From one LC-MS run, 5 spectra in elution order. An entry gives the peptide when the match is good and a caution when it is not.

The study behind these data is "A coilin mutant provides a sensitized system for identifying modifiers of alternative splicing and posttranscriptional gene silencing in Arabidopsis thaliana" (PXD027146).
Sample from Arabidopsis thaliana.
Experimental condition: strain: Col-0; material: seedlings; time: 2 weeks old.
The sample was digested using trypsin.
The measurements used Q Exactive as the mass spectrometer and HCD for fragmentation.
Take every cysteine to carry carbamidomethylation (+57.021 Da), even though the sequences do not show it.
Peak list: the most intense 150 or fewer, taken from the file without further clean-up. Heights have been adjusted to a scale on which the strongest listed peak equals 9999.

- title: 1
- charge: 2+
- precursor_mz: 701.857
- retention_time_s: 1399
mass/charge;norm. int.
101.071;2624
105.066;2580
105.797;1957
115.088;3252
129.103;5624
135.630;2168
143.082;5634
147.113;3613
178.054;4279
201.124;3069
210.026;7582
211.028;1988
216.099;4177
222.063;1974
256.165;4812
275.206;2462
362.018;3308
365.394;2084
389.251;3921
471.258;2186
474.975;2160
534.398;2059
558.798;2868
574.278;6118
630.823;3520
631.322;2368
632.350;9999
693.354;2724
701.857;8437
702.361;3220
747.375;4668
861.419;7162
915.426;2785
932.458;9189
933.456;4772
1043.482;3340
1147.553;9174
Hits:
  AALSQANN[Deamidated]GWNKK (0.99)
Peaks accounted for:
m/z 632.350: y5
m/z 932.458: y8
m/z 1147.553: y10
m/z 701.857: precursor^2
m/z 861.419: y7
m/z 574.278: y10^2
m/z 143.082: b2
m/z 129.103: y1-H2O
m/z 256.165: b3
m/z 933.456: y8 13C
m/z 747.375: y6
m/z 216.099: internal SQ
m/z 389.251: y3
m/z 147.113: y1
m/z 630.823: y11^2
m/z 1043.482: y9-NH3
m/z 115.088: a2
m/z 702.361: precursor^2 13C
m/z 201.124: internal LS
m/z 915.426: y8-NH3
m/z 693.354: precursor-NH3^2
m/z 101.071: imm. Q
m/z 275.206: y2
m/z 631.322: y11^2 13C
m/z 471.258: b5

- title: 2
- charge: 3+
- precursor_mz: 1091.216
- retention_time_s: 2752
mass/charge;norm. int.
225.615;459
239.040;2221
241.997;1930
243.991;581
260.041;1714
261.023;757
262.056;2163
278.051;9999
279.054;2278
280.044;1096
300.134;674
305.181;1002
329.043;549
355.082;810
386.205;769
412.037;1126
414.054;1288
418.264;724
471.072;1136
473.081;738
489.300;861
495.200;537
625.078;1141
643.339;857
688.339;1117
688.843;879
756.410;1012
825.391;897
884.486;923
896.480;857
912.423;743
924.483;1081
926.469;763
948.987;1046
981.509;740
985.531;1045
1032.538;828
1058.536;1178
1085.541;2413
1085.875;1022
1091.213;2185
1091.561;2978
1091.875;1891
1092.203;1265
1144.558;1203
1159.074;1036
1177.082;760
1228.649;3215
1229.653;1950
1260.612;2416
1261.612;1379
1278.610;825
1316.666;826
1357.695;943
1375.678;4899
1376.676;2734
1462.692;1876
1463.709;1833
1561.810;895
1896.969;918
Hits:
  LSANKELQTPAKENGEVSPW[Oxidation]EELSEALSAK (0.40)
Peaks accounted for:
m/z 1375.678: y12
m/z 1376.676: y12 13C
m/z 1260.612: y11-H2O
m/z 1085.541: precursor-NH3^3
m/z 1091.213: precursor^3
m/z 1462.692: y13
m/z 1261.612: y11-H2O 13C
m/z 1058.536: y10-H2O
m/z 688.339: y12^2
m/z 948.987: b18^2
m/z 985.531: b9
m/z 1085.875: precursor-NH3^3 13C
m/z 756.410: b7
m/z 305.181: y3
m/z 884.486: b8
m/z 1896.969: b18
m/z 688.843: y12^2 13C
m/z 489.300: y5
m/z 896.480: b17-H2O^2
m/z 643.339: b6
m/z 1278.610: y11
m/z 386.205: b4
m/z 418.264: y4

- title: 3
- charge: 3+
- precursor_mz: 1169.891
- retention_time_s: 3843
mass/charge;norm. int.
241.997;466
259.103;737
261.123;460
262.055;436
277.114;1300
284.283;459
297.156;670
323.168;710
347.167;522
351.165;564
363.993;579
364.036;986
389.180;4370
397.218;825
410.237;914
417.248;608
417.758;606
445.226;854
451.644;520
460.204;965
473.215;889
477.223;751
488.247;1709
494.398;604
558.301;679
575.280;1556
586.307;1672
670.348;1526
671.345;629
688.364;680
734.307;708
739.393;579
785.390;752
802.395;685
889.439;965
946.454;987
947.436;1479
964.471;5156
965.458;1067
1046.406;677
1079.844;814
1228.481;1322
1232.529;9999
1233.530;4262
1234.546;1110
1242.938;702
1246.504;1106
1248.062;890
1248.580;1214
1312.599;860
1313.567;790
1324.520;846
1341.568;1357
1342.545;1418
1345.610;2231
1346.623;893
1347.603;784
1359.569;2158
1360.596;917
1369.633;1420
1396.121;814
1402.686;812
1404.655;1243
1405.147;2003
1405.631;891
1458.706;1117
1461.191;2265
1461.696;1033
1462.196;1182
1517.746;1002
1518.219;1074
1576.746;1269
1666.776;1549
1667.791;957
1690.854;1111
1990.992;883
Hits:
  AGGVGMILANGASN[Deamidated]GEGLVGDAHLIPACAVGSNEGDR (0.55)
  AGGVGMILANGASNGEGLVGDAHLIPACAVGSNEGDR as its M+1 isotope (0.10)
A deamidated peptide is hard to tell from a heavier isotope of the unmodified one.
Peaks accounted for, taking the likeliest candidate:
m/z 1232.529: y12
m/z 1233.530: y12 13C
m/z 1345.610: y13
m/z 586.307: b7
m/z 1666.776: y16
m/z 1369.633: y28^2
m/z 1248.580: y25^2
m/z 1458.706: y14
m/z 1518.219: y31^2
m/z 1667.791: y16 13C
m/z 1360.596: y28-H2O^2
m/z 1346.623: y13 13C
m/z 473.215: b6
m/z 1312.599: y27^2
m/z 1396.121: y29-H2O^2
m/z 259.103: internal GSN
m/z 734.307: y7
m/z 347.167: y3

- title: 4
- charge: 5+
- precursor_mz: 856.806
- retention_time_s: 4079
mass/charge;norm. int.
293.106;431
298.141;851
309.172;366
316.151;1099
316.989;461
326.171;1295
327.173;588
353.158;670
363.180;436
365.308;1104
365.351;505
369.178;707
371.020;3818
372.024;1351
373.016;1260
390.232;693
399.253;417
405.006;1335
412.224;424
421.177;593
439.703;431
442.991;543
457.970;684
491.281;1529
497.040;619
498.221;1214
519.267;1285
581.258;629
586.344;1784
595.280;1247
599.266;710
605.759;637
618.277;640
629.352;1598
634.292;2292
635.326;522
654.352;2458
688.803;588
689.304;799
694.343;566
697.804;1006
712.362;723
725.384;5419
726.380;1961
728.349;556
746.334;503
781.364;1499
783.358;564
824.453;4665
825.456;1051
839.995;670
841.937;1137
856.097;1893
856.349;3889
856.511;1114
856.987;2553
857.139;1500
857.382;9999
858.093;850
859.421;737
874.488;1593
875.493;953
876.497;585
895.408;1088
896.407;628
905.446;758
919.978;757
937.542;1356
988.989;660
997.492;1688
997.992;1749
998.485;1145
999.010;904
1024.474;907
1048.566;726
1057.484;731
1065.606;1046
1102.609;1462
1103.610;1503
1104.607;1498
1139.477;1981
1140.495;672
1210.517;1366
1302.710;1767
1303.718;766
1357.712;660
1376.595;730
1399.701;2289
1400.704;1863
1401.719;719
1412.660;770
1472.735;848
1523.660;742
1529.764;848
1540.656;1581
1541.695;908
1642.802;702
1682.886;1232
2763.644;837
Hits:
  RYAQDFNEDATTQPAEAETLANCPIDYEQLVAYTGSVK as its M+1 isotope (0.85)
Peaks accounted for:
m/z 725.384: y7
m/z 824.453: y8
m/z 654.352: y6
m/z 634.292: b5
m/z 1139.477: b9
m/z 1540.656: b13
m/z 491.281: y5
m/z 781.364: b6
m/z 1210.517: b10
m/z 937.542: y9
m/z 326.171: internal PID
m/z 519.267: b4
m/z 1682.886: y15
m/z 498.221: internal PAEAE
m/z 841.937: y15^2
m/z 895.408: b7
m/z 825.456: y8 13C
m/z 1065.606: y10
m/z 697.804: b12-H2O^2
m/z 298.141: internal PAE
m/z 1472.735: y13
m/z 1523.660: b13-NH3
m/z 1048.566: y10-NH3
m/z 599.266: internal PAEAET
m/z 369.178: internal PAEA
m/z 390.232: y4
m/z 1357.712: y12
m/z 618.277: internal PIDYE
m/z 605.759: b10^2
m/z 896.407: b7 13C
m/z 327.173: internal PID 13C
m/z 728.349: y13-NH3^2
m/z 746.334: internal PIDYEQ
m/z 439.703: b7-NH3^2

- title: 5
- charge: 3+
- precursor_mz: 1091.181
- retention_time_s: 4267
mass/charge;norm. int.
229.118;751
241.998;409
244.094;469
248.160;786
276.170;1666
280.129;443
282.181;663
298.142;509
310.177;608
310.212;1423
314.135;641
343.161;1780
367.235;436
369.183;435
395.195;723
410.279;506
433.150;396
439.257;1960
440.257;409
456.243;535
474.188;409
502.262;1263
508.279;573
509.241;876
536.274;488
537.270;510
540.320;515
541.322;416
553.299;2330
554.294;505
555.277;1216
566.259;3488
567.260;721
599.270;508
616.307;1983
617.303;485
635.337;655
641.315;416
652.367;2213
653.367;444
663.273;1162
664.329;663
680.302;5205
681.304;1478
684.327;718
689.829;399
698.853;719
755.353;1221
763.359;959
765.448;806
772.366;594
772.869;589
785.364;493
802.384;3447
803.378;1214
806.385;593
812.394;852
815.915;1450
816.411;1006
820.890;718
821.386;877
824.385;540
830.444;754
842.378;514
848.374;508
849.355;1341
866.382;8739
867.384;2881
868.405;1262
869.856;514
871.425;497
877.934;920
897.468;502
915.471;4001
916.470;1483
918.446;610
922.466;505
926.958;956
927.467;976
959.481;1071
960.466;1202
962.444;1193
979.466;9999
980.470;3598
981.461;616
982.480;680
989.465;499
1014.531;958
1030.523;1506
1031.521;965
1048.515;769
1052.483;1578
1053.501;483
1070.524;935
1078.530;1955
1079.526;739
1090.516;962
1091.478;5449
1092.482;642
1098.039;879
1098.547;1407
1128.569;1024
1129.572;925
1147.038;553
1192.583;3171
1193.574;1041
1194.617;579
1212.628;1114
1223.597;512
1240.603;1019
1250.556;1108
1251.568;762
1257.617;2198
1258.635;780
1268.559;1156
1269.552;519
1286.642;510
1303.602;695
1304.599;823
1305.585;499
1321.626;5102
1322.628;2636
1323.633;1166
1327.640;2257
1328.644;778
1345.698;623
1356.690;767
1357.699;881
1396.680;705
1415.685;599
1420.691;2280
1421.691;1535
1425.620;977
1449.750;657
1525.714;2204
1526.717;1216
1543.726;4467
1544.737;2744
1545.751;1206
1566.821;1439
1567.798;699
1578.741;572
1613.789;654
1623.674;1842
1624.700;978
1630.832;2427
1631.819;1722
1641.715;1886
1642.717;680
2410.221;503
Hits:
  FKPLAGTDEAS[Phospho]LDSEPLVENVLWNGNM[Oxidation]TK (0.98)
Peaks accounted for:
m/z 979.466: y8
m/z 866.382: y7
m/z 680.302: y6
m/z 1321.626: y11
m/z 1543.726: b15-H3PO4
m/z 915.471: y8-CH4SO
m/z 980.470: y8 13C
m/z 566.259: y5
m/z 802.384: y7-CH4SO
m/z 1192.583: y10
m/z 867.384: y7 13C
m/z 1544.737: b15-H3PO4 13C
m/z 1322.628: y11 13C
m/z 1630.832: y14
m/z 553.299: internal PLVEN
m/z 1420.691: y12
m/z 1327.640: b13-H3PO4
m/z 652.367: internal PLVENV
m/z 1257.617: y11-CH4SO
m/z 616.307: y6-CH4SO
m/z 439.257: internal EPLV
m/z 1078.530: y9
m/z 1641.715: b15
m/z 1623.674: b15-H2O
m/z 343.161: internal VEN
m/z 276.170: b2
m/z 1421.691: y12 13C
m/z 1030.523: b10
m/z 916.470: y8-CH4SO 13C
m/z 681.304: y6 13C
m/z 815.915: y14^2
m/z 1566.821: y14-CH4SO
m/z 310.212: internal PLV
m/z 1098.547: b21-H3PO4^2 13C
m/z 849.355: y7-NH3
m/z 502.262: y5-CH4SO
m/z 555.277: internal PLAGTD
m/z 1545.751: b15-H3PO4 13C2
m/z 962.444: y8-NH3
m/z 1323.633: y11 13C2
m/z 663.273: y6-NH3
m/z 1212.628: b12-H3PO4
m/z 959.481: b9
m/z 816.411: y14^2 13C
m/z 1624.700: b15-NH3
m/z 1425.620: b13
m/z 927.467: b18-H3PO4^2 13C
m/z 1031.521: b10 13C
m/z 1014.531: y9-CH4SO
m/z 926.958: b18-H3PO4^2
m/z 1357.699: y12-CH4SO 13C
m/z 1098.039: b21-H3PO4^2
m/z 821.386: b16-H3PO4^2 13C
m/z 509.241: y4
m/z 1304.599: y11-NH3
m/z 248.160: y2
m/z 1328.644: b13-H3PO4 13C
m/z 1048.515: b20-H3PO4^2
m/z 1356.690: y12-CH4SO
m/z 830.444: b8
m/z 229.118: internal LD
m/z 1079.526: y9 13C
m/z 395.195: y3
m/z 567.260: y5 13C
m/z 820.890: b16-H3PO4^2
m/z 1303.602: y11-H2O
m/z 1642.717: b15 13C
m/z 282.181: internal PLA
m/z 664.329: b13-H3PO4^2
m/z 1613.789: y14-NH3
m/z 314.135: internal SEP
m/z 981.461: y17^2
m/z 772.366: b15-H3PO4^2
m/z 772.869: b15-H3PO4^2 13C
m/z 1147.038: b21^2
m/z 456.243: internal LVEN
m/z 540.320: b5-NH3
m/z 848.374: y7-H2O
m/z 599.270: b11^2
m/z 410.279: internal KPLA
m/z 871.425: y15-H2O^2
m/z 244.094: internal EN
m/z 653.367: internal PLVENV 13C
m/z 440.257: internal EPLV 13C
m/z 433.150: internal NGNM[Oxidation]